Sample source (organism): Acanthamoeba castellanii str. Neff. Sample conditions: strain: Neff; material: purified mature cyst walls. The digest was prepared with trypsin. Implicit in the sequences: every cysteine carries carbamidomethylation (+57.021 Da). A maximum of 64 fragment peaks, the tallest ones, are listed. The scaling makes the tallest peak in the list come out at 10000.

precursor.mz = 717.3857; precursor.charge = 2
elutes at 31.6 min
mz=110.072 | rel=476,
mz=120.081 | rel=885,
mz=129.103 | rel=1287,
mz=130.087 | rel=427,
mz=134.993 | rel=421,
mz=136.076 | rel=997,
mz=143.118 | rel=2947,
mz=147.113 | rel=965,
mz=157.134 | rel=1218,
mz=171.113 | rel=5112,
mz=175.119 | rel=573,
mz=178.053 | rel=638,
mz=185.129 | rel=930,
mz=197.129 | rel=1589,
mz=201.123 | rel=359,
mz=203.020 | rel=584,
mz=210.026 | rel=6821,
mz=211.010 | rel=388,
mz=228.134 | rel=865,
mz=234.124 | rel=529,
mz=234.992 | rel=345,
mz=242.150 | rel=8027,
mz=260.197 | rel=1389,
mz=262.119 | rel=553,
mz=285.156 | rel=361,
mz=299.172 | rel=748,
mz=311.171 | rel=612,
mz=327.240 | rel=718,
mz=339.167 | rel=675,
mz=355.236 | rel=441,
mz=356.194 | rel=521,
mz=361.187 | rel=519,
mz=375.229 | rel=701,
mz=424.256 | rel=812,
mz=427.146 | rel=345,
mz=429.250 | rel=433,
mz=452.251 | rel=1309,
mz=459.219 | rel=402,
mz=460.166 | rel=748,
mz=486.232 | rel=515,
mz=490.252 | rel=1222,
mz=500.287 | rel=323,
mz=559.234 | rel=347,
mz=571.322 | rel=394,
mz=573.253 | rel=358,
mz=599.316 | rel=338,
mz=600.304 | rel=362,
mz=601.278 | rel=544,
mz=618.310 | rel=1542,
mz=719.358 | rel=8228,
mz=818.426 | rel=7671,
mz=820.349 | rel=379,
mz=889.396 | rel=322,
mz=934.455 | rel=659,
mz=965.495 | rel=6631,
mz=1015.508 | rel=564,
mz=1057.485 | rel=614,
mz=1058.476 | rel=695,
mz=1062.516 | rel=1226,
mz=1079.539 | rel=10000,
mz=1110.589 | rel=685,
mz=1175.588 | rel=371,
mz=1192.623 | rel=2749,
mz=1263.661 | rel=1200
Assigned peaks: 120.081 Imm-F, 129.103 y(1)-H2O, 130.087 y(1)-NH3, 143.118 a(2), 147.113 y(1), 157.134 int LA-CO, 171.113 b(2), 185.129 int LA, 201.123 int VT, 228.134 int LN, 234.124 int NF-CO, 242.150 b(3), 260.197 y(2), 262.119 int NF, 299.172 int ALN, 327.240 a(4), 355.236 b(4), 361.187 int NFV, 452.251 b(5)-NH3, 460.166 int TQDD, 490.252 y(4), 599.316 b(6)-NH3, 600.304 y(5)-H2O, 601.278 y(5)-NH3, 618.310 y(5), 719.358 y(6), 818.426 y(7), 965.495 y(8), 1062.516 y(9)-NH3, 1079.539 y(9), 1175.588 y(10)-NH3, 1192.623 y(10), 1263.661 y(11)
Candidate: GLALNFVTQDDLK
Reliability: near certain, 99%
Chemical formula: C64H104N16O21 | Intensity explained: 75% | Cleavages seen: 10 of 12 | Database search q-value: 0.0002 | Protein: RNA helicase (ACA1_054340, L8H7J0) | Position in protein: 376-388 | Species: Acanthamoeba castellanii | Residues the ladder does not order: G1-L2